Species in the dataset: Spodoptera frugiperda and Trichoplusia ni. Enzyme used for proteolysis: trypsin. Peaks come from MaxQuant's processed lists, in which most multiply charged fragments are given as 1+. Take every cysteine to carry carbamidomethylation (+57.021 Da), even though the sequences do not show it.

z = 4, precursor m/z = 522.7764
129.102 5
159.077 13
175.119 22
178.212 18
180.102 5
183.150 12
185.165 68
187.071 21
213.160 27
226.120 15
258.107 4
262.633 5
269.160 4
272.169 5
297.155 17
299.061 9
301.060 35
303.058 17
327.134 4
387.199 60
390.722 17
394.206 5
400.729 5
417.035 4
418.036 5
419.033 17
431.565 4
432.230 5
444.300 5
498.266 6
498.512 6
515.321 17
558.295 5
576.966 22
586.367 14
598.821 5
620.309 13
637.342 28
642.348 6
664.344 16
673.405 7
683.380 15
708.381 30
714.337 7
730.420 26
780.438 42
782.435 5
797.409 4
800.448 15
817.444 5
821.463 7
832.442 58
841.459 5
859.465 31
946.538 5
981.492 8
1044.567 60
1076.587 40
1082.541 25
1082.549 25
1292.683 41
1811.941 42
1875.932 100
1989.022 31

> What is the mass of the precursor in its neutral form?
From (m/z − 1.00728) × 4 we get 2087.076 Da.

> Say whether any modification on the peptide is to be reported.
Yes. Mods: oxidation on M3.

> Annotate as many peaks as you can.
175.119 y1 +R | 387.199 y3 +PD | 262.633 y4^2 +H | 637.342 y5 +L | 708.381 y6 +A | 821.463 y7 +L | 981.492 y8 +C | 1082.541 y9 +T | 1292.683 y11 +PI | 431.565 y11^3 | 576.966 y15^3 | 1875.932 y16 +M(ox) | 1989.022 y17 +L | 213.160 b2 +VL | 1811.941 y16-CH4SO | 185.165 a2

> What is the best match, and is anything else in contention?
VLM(ox)GHNKPITCLALHPDR (prob. 99%)

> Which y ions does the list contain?
y1, y3, y4, y5, y6, y7, y8, y9, y11, y15, y16 and y17.

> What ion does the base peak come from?
That peak, m/z 1875.932, is y16: the last 16 residues (MGHNKPITCLALHPDR), charge 1+.

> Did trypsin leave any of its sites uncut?
There are none.

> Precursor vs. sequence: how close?
The error is -0.2 ppm relative to the theoretical m/z of 522.7765.